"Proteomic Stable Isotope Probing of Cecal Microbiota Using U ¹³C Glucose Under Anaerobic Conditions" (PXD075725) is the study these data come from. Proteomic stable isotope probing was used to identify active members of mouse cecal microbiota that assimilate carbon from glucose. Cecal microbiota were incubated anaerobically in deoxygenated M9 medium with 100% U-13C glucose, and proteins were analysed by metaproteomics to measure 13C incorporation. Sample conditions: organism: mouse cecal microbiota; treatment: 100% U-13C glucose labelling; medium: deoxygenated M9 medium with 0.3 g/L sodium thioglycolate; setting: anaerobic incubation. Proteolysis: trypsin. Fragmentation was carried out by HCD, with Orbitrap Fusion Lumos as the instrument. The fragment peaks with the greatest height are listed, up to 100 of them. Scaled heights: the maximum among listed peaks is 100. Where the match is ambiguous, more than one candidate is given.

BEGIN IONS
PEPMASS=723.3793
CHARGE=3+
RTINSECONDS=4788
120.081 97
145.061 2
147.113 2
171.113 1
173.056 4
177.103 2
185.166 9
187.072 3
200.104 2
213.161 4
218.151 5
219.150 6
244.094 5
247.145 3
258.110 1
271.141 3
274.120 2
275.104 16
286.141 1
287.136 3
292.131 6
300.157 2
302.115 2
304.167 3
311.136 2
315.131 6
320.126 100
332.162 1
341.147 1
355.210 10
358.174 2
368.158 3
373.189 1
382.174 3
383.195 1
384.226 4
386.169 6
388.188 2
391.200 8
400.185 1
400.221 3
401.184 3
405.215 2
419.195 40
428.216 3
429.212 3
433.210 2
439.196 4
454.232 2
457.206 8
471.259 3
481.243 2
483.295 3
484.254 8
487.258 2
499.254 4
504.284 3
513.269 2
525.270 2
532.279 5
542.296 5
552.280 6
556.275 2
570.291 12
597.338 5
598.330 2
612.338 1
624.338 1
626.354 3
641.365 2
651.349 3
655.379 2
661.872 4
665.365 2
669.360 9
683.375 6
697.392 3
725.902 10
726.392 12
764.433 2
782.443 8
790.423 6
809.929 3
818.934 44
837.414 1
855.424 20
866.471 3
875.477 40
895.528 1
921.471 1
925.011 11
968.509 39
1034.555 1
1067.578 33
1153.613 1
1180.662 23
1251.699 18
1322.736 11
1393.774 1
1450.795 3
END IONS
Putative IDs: {"DGFVIGEGAAALVLEELEHAK": "99%"}
Elemental formula: C97H154N24O32
Calculated mass: 2167.1161 Da
Explained intensity: 78%
Backbone bonds with an ion: 18 of 20
Order taken from the database: D1-G2
Peak assignments: y1 = 147.113; y2 = 218.151; y3 = 355.210; y4 = 484.254; y5 = 597.338; y7 = 855.424; y7 2+ = 428.216; y8 = 968.509; y9 = 1067.578; y10 = 1180.662; y11 = 1251.699; y11 2+ = 626.354; y12 = 1322.736; y12 2+ = 661.872; y13 = 1393.774; y13 2+ = 697.392; y14 = 1450.795; y14 2+ = 725.902; y15 2+ = 790.423; y16 2+ = 818.934; y17 2+ = 875.477; y18 2+ = 925.011; b2 = 173.056; b3 = 320.126; b4 = 419.195; b5 = 532.279; y7-H2O = 837.414; y16-H2O 2+ = 809.929; y17-H2O 2+ = 866.471; b3-H2O = 302.115; b4-H2O = 401.184; a2 = 145.061; a3 = 292.131; a4 = 391.200; a5 = 504.284; int(IG) = 171.113; int(VI-CO) = 185.166; int(GE) = 187.072; int(GAA) = 200.104; int(VI) = 213.161; int(FV-CO) = 219.150; int(GEG) = 244.094; int(FV) = 247.145; int(EGA) = 258.110; int(GAAA) = 271.141; int(IGE) = 300.157; int(GFV) = 304.167; int(GEGA) = 315.131; imm. F = 120.081